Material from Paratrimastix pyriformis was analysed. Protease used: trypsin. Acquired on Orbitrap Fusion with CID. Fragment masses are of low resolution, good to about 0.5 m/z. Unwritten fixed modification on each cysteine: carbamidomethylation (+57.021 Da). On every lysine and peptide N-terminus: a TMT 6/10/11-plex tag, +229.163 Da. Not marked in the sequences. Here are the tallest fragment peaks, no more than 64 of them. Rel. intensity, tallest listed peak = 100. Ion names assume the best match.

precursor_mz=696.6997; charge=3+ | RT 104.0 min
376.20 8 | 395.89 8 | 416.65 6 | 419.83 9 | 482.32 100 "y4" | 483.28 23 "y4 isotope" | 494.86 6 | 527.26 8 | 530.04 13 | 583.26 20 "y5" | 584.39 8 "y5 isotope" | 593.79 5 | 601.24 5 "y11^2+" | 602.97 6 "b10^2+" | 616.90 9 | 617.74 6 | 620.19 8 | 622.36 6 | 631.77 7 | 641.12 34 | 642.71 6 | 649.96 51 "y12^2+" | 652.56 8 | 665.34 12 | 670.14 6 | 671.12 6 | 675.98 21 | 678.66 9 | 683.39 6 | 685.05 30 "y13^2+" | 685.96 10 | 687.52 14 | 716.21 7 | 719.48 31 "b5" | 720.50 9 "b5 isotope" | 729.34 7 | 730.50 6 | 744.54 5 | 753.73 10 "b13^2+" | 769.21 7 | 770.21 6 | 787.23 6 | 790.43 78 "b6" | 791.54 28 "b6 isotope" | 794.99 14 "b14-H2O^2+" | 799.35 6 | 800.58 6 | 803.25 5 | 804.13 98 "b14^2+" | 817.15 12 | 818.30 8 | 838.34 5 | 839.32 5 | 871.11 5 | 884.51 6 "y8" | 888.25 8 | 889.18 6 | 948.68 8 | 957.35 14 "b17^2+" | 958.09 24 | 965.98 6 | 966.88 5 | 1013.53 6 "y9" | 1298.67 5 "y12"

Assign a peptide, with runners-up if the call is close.
GVFSVAPTSEDGETPPIR
Assignment confidence: 99%

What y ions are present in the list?
y4, y5, y8, y9, y11, y12 and y13.

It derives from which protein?
AMP deaminase (PAPYR_3742, A0ABQ8UNI2), residues 114 to 131.

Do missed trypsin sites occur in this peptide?
Missed cleavages: none.

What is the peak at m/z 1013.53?
Assignment for m/z 1013.53: y9, i.e. the last 9 residues (EDGETPPIR), charge 1+.